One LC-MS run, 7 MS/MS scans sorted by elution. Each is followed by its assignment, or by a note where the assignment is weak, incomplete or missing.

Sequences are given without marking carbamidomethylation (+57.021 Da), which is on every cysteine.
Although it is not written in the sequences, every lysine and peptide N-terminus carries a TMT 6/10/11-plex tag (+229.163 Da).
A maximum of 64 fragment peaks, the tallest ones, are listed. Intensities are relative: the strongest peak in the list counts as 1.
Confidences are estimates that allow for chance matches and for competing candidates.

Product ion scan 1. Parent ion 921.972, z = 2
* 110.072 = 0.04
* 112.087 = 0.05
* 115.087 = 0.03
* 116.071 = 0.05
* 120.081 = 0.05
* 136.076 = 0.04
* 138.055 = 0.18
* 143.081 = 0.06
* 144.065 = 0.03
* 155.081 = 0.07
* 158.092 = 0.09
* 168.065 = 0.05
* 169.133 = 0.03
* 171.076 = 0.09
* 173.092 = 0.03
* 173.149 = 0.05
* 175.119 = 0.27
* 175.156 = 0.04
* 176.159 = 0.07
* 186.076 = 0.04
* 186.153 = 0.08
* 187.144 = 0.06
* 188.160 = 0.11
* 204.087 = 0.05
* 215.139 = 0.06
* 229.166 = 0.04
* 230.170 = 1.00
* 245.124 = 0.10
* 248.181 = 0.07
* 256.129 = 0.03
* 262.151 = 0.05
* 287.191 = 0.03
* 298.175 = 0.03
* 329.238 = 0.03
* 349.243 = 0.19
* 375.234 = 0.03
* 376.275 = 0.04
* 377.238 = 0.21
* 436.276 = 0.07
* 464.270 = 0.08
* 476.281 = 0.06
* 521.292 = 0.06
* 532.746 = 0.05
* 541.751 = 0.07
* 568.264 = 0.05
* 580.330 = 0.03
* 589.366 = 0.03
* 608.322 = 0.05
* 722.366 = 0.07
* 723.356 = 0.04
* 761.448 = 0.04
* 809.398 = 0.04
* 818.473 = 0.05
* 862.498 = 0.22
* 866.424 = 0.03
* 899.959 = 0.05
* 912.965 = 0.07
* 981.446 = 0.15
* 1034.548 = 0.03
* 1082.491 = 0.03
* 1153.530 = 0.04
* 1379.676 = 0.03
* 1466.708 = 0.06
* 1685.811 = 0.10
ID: FSGSNSGN[+0.9840]TATLTISR [99%]
Matched peaks:
175.119: y1+
262.151: y2+
375.234: y3+
476.281: y4+
589.366: y5+
761.448: y7+
862.498: y8+
1034.548: y10+
1379.676: y14+
1466.708: y15+
377.238: b1+
464.270: b2+
521.292: b3+
608.322: b4+
722.366: b5+
809.398: b6+
866.424: b7+
981.446: b8+
1082.491: b9+
1153.530: b10+
158.092: y1-NH3+
245.124: y2-NH3+
349.243: a1+
436.276: a2+
580.330: a4+
912.965: parent-H2O++
155.081: int. TA-H2O
173.092: int. TA
187.144: int. TL-CO
215.139: int. TL
112.087: imm. R-NH3
120.081: imm. F
230.170: tag ion

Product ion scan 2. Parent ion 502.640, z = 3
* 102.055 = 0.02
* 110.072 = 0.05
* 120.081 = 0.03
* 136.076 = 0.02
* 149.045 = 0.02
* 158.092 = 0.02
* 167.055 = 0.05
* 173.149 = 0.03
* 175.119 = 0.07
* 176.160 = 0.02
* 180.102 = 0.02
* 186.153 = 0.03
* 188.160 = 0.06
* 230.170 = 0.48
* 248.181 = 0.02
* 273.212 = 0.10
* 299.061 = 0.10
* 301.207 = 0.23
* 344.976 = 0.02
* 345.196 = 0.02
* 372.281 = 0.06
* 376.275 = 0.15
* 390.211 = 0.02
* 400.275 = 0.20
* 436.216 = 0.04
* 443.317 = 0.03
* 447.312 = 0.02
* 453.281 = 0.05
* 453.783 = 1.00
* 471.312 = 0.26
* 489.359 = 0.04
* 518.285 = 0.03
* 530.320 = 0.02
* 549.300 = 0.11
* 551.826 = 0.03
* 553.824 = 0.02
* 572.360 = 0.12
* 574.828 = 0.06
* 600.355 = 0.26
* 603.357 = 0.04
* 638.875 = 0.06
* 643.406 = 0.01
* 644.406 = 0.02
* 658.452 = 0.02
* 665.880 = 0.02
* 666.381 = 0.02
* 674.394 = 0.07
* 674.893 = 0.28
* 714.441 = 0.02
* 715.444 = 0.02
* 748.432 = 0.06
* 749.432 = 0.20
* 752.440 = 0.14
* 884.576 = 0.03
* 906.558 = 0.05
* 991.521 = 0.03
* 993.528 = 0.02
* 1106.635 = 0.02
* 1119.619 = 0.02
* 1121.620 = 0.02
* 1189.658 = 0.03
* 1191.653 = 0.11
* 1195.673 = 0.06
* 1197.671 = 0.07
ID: unidentified

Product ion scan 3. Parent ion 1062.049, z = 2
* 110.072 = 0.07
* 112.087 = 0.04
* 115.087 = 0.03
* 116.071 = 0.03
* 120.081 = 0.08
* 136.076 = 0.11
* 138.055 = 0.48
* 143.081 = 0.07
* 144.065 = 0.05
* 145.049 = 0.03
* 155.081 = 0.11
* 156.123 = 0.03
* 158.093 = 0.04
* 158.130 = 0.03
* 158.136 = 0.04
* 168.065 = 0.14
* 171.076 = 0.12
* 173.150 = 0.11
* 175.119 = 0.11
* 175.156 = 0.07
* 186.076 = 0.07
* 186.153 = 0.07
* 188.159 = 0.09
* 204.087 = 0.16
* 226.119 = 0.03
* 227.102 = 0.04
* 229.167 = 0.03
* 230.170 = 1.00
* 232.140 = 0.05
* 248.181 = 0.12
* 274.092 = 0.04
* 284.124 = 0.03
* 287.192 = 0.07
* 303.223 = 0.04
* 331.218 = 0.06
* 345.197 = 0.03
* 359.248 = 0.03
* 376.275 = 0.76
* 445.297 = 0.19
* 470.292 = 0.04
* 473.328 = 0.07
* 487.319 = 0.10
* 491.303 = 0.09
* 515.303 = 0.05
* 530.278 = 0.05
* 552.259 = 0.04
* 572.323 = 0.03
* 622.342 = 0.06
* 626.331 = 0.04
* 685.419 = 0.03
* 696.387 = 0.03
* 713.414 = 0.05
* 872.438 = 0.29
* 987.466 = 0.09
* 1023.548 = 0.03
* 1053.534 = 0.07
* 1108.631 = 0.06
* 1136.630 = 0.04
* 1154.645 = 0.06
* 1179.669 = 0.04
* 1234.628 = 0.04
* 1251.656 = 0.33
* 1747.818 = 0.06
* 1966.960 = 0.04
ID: TRPEFYLN[+0.9840]SYMN[+0.9840]K [99%]
Matched peaks:
376.275: y1+
491.303: y2+
622.342: y3+
872.438: y5+
987.466: y6+
331.218: b1+
487.319: b2+
713.414: b4+
1023.548: b6+
1136.630: b7+
1251.656: b8+
626.331: b8++
1747.818: b12+
359.248: y1-NH3+
470.292: b2-NH3+
696.387: b4-NH3+
1234.628: b8-NH3+
303.223: a1+
685.419: a4+
1108.631: a7+
1053.534: parent-NH3++
112.087: imm. R-NH3
120.081: imm. F
136.076: imm. Y
230.170: tag ion

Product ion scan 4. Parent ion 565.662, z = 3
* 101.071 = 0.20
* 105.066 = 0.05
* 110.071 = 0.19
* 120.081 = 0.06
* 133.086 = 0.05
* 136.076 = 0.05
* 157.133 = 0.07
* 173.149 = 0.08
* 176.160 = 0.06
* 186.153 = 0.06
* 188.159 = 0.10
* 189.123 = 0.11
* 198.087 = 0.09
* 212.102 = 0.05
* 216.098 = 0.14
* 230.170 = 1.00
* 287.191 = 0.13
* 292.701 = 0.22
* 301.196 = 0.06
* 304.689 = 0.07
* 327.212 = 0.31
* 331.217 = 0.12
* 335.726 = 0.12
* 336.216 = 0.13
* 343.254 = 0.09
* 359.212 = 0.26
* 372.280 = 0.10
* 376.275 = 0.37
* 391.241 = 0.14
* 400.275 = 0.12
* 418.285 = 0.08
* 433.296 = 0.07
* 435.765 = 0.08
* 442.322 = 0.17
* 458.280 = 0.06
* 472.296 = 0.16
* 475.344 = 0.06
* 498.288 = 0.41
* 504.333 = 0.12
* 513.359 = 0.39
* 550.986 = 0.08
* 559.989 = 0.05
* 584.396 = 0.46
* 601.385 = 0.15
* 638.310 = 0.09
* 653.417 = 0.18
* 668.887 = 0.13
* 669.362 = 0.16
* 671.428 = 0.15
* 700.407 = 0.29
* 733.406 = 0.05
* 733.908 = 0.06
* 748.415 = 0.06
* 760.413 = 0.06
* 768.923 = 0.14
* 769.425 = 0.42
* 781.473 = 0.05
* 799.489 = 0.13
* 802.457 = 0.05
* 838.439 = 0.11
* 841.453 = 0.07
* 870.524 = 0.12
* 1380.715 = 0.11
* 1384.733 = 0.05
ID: unknown

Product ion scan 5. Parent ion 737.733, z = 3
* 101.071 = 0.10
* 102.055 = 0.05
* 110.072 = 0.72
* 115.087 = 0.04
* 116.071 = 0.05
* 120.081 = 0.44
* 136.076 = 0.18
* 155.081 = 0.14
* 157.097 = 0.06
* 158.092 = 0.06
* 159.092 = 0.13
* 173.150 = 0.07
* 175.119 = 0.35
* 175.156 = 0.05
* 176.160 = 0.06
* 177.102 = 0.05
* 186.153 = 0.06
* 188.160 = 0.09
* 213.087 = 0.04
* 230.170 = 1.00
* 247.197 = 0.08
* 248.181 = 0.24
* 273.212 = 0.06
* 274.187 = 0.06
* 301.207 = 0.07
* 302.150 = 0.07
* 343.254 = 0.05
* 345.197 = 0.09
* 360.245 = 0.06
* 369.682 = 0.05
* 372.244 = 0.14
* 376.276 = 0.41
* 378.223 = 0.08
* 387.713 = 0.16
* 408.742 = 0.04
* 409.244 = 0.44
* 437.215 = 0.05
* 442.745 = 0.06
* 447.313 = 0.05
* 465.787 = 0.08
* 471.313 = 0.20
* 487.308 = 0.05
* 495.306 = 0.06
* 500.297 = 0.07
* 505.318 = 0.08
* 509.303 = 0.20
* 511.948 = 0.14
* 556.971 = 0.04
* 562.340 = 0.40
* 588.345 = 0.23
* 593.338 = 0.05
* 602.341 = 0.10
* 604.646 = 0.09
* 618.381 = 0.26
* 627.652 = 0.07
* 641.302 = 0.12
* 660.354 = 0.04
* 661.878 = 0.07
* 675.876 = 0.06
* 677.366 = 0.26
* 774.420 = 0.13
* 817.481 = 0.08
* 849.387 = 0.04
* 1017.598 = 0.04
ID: DKDISWFSPN[+0.9840]GEK [99%]
Matched peaks:
376.276: y1+
505.318: y2+
562.340: y3+
677.366: y4+
774.420: y5+
387.713: y5++
345.197: b1+
817.481: b3+
409.244: b3++
465.787: b4++
1017.598: b5+
509.303: b5++
602.341: b6++
675.876: b7++
487.308: y2-H2O+
500.297: b5-H2O++
593.338: b6-H2O++
102.055: imm. E
120.081: imm. F
159.092: imm. W
230.170: tag ion

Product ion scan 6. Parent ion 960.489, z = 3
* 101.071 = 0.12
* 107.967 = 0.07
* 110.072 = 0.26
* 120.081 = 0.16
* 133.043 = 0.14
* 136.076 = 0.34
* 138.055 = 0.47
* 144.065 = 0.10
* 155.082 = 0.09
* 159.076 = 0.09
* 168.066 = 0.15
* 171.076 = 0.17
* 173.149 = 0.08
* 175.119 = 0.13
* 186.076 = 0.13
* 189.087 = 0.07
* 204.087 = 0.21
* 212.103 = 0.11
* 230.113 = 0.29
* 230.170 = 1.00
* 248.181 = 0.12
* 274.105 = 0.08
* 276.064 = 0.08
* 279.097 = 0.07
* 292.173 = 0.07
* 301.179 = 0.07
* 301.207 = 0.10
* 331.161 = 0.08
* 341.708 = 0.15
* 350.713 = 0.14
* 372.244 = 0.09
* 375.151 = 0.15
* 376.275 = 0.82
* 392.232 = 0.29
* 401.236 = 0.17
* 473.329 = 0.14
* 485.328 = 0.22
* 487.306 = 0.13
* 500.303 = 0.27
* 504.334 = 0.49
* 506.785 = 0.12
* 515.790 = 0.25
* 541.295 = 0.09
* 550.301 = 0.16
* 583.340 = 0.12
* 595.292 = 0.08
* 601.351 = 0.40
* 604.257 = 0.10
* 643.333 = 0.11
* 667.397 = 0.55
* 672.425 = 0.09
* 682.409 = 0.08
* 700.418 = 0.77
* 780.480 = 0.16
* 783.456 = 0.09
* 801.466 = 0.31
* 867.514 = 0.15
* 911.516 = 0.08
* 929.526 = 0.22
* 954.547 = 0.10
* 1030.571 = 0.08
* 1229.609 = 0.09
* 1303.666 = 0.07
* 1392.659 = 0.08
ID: AAQTVTQTSADAIYDCSSLYQK [99%]
Matched peaks:
376.275: y1+
504.334: y2+
667.397: y3+
780.480: y4+
867.514: y5+
954.547: y6+
1229.609: y8+
1392.659: y9+
301.207: b1+
372.244: b2+
500.303: b3+
601.351: b4+
700.418: b5+
801.466: b6+
929.526: b7+
1030.571: b8+
1303.666: b11+
487.306: y2-NH3+
583.340: b4-H2O+
682.409: b5-H2O+
783.456: b6-H2O+
911.516: b7-H2O+
672.425: a5+
159.076: int. SA
171.076: int. TS-H2O
189.087: int. TS
212.103: int. QT-H2O
230.113: int. QT
274.105: int. SAD
276.064: int. DC
279.097: int. YD
331.161: int. TQT
375.151: int. TSAD
101.071: imm. Q
133.043: imm. C(cam)
136.076: imm. Y
230.170: tag ion

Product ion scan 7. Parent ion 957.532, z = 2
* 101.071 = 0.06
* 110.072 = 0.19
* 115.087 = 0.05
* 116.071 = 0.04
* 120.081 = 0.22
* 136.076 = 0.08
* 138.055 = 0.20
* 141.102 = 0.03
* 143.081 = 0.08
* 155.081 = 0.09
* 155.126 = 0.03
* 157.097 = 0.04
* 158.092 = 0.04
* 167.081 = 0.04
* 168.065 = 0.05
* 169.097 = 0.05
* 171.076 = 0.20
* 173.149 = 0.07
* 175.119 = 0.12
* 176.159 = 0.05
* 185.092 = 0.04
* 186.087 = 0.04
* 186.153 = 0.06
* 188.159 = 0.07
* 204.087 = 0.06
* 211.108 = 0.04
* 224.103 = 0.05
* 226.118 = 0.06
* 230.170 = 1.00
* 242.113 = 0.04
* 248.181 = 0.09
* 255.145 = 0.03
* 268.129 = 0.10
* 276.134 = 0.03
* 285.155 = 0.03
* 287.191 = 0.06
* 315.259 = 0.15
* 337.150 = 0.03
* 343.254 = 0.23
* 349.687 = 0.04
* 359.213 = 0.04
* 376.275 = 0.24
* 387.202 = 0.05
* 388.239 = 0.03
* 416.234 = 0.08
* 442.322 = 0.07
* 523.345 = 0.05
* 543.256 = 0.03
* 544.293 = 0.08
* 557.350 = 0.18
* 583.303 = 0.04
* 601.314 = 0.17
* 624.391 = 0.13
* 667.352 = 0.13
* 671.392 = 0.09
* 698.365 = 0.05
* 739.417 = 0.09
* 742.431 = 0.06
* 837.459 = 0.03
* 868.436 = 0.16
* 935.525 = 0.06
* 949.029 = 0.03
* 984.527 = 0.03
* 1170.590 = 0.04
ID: LVDNAFQ[+0.9840]RDTFK picked at isotope +1 [85%]
Matched peaks:
376.275: y1+
523.345: y2+
624.391: y3+
739.417: y4+
343.254: b1+
442.322: b2+
557.350: b3+
671.392: b4+
742.431: b5+
315.259: a1+
120.081: imm. F
230.170: tag ion

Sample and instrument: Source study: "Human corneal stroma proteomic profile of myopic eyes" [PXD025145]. Species: Homo sapiens. Recorded for this sample: run type: fraction series; material: corneal stroma tissue (surgical lenticule); clinical group: myopia; tmt channels: low myopia (3 pools) and high myopia (3 pools); fraction: fraction 8. The enzyme used for digestion was trypsin. Fragmentation by HCD; spectra measured on Q Exactive.